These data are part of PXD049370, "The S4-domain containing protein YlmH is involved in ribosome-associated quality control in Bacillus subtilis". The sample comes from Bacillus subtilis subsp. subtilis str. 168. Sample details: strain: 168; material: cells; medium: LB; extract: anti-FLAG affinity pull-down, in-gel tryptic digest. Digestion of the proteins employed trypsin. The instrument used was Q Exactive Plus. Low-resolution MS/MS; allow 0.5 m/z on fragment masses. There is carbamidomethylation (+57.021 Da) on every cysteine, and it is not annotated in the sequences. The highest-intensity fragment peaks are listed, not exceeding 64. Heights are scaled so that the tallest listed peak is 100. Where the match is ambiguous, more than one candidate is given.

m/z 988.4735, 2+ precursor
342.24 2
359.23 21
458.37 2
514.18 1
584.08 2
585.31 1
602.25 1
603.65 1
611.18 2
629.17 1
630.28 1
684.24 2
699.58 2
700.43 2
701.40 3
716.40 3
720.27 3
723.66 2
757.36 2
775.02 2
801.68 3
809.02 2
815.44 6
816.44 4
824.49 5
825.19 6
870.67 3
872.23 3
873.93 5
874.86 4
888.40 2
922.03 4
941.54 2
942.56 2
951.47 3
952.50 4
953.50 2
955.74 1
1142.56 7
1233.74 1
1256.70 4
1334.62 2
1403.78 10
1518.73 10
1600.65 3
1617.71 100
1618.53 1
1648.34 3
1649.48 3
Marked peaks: 359.23 y3, 720.27 y6, 1334.62 y11, 1142.56 b11, 1256.70 b12, 1403.78 b13, 1518.73 b14, 1617.71 b15, 922.03 b17++, 1600.65 b15-NH3, 1618.53 b15 isotope
Peptide: GLDISGVTHVYNFDVPQD [90%]
Modified residues: none; Precursor mass error: +0.1 ppm; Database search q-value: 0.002; Protein: DEAD-box ATP-dependent RNA helicase CshA (cshA, P96614); Protein positions: 304-321; Species: Bacillus subtilis; Measured neutral mass: 1974.932 Da; Peptide ends: one end was not made by the enzyme; Residues the ladder does not order: G1-V7, T8-Y11, P16-Q17